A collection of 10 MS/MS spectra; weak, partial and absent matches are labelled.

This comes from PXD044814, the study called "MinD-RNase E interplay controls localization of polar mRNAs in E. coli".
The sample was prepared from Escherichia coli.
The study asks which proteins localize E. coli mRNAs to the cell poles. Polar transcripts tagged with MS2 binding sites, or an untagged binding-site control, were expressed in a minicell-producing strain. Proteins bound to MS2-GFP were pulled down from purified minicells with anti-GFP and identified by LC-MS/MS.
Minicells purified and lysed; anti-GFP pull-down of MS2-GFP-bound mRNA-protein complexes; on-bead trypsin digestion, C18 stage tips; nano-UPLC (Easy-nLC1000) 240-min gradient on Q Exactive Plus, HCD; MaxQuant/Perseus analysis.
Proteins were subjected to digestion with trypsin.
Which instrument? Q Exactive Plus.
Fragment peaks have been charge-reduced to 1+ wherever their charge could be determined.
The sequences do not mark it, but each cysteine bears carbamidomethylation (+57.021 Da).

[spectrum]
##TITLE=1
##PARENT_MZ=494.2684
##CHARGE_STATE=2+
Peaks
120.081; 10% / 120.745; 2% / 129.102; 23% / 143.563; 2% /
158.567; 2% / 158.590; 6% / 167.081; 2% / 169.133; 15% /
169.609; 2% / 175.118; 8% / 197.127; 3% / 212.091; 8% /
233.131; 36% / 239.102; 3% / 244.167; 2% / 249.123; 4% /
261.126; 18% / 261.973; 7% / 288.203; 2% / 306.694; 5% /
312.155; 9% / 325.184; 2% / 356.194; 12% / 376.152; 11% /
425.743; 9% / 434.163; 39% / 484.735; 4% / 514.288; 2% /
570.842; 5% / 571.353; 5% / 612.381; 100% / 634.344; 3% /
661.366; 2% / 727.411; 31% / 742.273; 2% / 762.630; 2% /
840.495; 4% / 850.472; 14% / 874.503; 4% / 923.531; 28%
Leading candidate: M[Oxidation]LDPNLLR
Match probability: 99%
Precursor error: +0.3 ppm | Explained intensity: 51% | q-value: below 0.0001 | Order not shown by the fragments: P4-L6
Labelled peaks: {"y1": 175.12, "y2": 288.20, "y5": 612.38, "y5 2+": 306.69, "y6": 727.41, "y7": 840.50, "b2": 261.13, "b3": 376.15, "b2-CH4SO": 197.13, "b3-CH4SO": 312.16, "a2": 233.13, "internal PNL": 325.18}

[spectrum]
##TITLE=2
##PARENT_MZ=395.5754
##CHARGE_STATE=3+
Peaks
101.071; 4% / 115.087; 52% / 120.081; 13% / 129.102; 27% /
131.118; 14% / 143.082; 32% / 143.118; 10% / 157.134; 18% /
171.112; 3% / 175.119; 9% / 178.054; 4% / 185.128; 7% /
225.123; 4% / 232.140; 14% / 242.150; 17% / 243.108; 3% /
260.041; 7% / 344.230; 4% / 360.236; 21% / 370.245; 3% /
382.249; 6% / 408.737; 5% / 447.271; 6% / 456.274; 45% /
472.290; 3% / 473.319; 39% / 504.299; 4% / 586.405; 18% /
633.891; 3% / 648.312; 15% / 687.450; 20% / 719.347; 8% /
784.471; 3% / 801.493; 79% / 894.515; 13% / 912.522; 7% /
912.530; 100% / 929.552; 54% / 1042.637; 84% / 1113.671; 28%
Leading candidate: AALQNTILKGR
Match probability: 99%
Precursor error: +0.6 ppm | Explained intensity: 81% | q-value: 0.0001 | Order not shown by the fragments: none
Labelled peaks: {"y1": 175.12, "y2": 232.14, "y3": 360.24, "y4": 473.32, "y5": 586.41, "y6": 687.45, "y6 2+": 344.23, "y7": 801.49, "y8": 929.55, "y9": 1042.64, "y10": 1113.67, "b2": 143.08, "y7-NH3": 784.47, "y8-NH3": 912.53, "y8-H2O 2+": 456.27, "a2": 115.09, "internal AL-CO": 157.13, "internal AL": 185.13, "internal LQ": 242.15, "internal QN": 243.11, "Q immonium": 101.07}

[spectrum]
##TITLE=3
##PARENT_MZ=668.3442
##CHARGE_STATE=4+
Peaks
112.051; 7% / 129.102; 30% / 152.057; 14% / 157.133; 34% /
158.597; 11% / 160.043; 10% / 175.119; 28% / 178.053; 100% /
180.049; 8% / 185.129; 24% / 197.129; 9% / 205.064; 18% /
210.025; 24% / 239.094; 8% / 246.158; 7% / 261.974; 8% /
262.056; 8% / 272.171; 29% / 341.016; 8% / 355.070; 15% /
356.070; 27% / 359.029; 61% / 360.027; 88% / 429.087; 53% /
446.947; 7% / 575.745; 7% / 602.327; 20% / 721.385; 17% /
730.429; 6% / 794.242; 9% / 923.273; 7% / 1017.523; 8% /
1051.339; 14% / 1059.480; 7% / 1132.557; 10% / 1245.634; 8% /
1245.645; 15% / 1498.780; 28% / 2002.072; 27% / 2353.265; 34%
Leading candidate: M[Oxidation]GNPGRLTTDIGPVIDSEAKANIER
Match probability: 90%
Precursor error: +1.3 ppm | Explained intensity: 18% | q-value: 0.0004 | Order not shown by the fragments: M1-G2, N3-D10, P13-V14, S17-A19, A21-E24
Labelled peaks: {"y1": 175.12, "y5": 602.33, "y6": 730.43, "y9": 1017.52, "y10": 1132.56, "y11": 1245.65, "y13 2+": 721.39, "y14": 1498.78, "b2": 205.06, "b10": 1059.48}

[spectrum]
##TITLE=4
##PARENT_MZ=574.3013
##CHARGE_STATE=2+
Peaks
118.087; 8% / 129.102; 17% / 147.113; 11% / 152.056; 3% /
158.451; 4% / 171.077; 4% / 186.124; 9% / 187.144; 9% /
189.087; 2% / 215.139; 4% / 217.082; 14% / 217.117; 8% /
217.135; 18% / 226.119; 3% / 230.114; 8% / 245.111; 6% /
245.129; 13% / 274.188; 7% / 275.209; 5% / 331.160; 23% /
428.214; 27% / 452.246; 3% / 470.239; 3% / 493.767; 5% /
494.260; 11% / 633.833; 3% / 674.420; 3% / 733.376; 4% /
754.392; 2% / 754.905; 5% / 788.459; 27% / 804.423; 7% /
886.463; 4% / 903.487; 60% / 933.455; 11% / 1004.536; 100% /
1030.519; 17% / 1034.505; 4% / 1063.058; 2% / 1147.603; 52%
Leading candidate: ITEASTVGDVR
Match probability: 90%
Precursor error: -0.0 ppm | Explained intensity: 9% | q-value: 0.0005 | Order not shown by the fragments: S5-D9, V10-R11
Labelled peaks: {"y2": 274.19, "y7": 733.38, "y8": 804.42, "y9": 933.46, "y10": 1034.51, "b2": 215.14, "a2": 187.14}

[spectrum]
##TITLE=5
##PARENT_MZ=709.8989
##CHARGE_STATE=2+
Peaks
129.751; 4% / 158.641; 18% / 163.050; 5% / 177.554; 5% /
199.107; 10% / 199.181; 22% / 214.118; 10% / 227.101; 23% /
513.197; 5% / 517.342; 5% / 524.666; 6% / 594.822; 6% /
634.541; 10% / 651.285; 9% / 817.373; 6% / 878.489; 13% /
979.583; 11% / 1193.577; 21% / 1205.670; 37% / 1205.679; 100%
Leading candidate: VNPETTLFLVASK
Match probability: 90%
Precursor error: +1.1 ppm | Explained intensity: 51% | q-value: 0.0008 | Order not shown by the fragments: V1-N2, P3-E4, T5-F8, L9-K13
Labelled peaks: {"y5": 517.34, "y9": 979.58, "y11": 1205.68, "b2": 214.12, "y11-NH3 2+": 594.82, "internal PE-CO": 199.11, "internal PE": 227.10}

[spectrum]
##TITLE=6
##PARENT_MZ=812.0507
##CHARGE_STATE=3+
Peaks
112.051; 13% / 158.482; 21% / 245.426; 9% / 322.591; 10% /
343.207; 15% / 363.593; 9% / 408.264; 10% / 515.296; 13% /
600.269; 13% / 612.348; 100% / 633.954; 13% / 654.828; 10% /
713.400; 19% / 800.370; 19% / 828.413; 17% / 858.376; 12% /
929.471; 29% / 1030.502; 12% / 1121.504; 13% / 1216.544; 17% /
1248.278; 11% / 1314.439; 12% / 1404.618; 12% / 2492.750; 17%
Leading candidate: AADIRSDEEQTSTTTDTPATPAR
Match probability: 90%
Precursor error: +1.9 ppm | Explained intensity: 61% | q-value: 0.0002 | Order not shown by the fragments: A1-T11, S12-T13, A19-T20, P21-R23
Labelled peaks: {"y3": 343.21, "y5": 515.30, "y6": 612.35, "y7": 713.40, "y8": 828.41, "y9": 929.47, "y10": 1030.50, "b11": 1216.54, "b13": 1404.62, "b11-NH3 2+": 600.27, "b22-H2O 2+": 1121.50}

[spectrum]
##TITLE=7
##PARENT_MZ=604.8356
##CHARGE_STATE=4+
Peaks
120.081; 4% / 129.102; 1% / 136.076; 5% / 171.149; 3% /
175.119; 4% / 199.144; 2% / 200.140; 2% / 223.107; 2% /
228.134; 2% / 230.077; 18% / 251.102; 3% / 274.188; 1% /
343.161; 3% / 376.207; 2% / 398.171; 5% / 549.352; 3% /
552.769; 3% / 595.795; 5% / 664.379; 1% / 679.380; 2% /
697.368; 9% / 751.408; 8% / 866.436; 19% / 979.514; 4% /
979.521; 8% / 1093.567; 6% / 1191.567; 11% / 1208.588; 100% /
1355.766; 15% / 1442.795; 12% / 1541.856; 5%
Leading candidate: VVNIASYQVSPNDVVSIREKAK
Match probability: 60%
Not ruled out: something else, probability 40%
Labelled peaks: {"y12": 1355.77, "y13": 1442.80, "y14": 1541.86, "b2": 199.14, "y1-H2O": 129.10, "y2-H2O": 200.14, "a2": 171.15, "Y immonium": 136.08}

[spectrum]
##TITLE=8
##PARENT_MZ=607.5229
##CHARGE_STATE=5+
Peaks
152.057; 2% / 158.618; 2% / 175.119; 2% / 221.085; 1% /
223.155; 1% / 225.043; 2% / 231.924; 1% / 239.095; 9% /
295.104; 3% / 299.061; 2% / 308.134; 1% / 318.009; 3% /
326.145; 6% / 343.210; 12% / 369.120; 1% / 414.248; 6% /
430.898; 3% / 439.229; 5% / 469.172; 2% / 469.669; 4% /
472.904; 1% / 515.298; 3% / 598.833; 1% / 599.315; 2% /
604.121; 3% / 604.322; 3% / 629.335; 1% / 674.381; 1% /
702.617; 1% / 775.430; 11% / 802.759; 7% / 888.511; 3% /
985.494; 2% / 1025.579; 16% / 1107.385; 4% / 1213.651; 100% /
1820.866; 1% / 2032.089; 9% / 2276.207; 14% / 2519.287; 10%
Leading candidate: VQEQPKRDVKPVESRPASPFENTAPAR
Match probability: 90%
Precursor error: -0.3 ppm | Explained intensity: 24% | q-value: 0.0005 | Order not shown by the fragments: V1-S18, P19-F20, P25-A26
Labelled peaks: {"y1": 175.12, "y3": 343.21, "y4": 414.25, "y5": 515.30, "y6": 629.34, "b18": 2032.09, "b20": 2276.21, "b22": 2519.29, "parent-NH3 5+": 604.12, "parent-NH3 5+ M+1": 604.32}

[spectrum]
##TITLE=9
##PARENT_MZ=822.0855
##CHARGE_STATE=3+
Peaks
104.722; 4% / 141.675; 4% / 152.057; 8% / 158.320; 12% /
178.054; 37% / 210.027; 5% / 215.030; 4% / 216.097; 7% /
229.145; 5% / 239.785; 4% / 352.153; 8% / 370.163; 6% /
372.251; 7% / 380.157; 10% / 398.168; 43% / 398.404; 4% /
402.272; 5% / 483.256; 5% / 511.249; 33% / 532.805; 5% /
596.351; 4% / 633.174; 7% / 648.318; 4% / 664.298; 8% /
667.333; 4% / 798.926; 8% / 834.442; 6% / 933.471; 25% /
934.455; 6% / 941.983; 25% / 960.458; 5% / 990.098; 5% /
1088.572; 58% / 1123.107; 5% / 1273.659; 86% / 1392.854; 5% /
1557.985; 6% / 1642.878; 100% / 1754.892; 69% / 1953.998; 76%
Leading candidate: [Gln->pyro-Glu]-QASQLAQSASDTAQHGGKVVDGVVK
Match probability: 90%
Precursor error: -0.3 ppm | Explained intensity: 43% | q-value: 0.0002 | Order not shown by the fragments: Q1-Q4, S10-D21, G22-K25
Labelled peaks: {"y4": 402.27, "y16 2+": 798.93, "y17 2+": 834.44, "y18": 1754.89, "y19 2+": 941.98, "y20": 1954.00, "b4": 398.17, "b5": 511.25, "y19-NH3 2+": 933.47, "b4-H2O": 380.16, "a5": 483.26, "internal SQ": 216.10}

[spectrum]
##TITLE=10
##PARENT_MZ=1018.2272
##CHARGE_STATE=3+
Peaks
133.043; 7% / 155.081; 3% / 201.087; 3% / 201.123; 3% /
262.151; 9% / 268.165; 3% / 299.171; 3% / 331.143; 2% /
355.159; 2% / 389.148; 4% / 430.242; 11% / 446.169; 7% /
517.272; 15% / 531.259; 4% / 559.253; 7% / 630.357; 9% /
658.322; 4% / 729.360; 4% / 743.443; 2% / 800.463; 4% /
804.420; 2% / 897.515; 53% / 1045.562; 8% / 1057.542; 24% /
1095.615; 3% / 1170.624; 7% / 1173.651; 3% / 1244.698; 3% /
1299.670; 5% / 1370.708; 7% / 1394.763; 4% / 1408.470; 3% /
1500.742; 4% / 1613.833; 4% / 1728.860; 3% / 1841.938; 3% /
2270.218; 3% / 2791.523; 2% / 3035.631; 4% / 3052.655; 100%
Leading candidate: ALNLQDKQAIVAEVSEVAKGALSAVVADSR
Match probability: 90%
Precursor error: +1.1 ppm | Explained intensity: 40% | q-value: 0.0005 | Order not shown by the fragments: A1-N3, L4-K7, Q8-I10, V11-E13, V14-V17, G20-L22, S23-D28, S29-R30
Labelled peaks: {"y2": 262.15, "y8": 804.42, "y11": 1045.56, "y12": 1173.65, "y13": 1244.70, "y23": 2270.22, "b3": 299.17, "b10": 1095.62, "b13": 1394.76, "b28": 2791.52, "parent": 3052.66}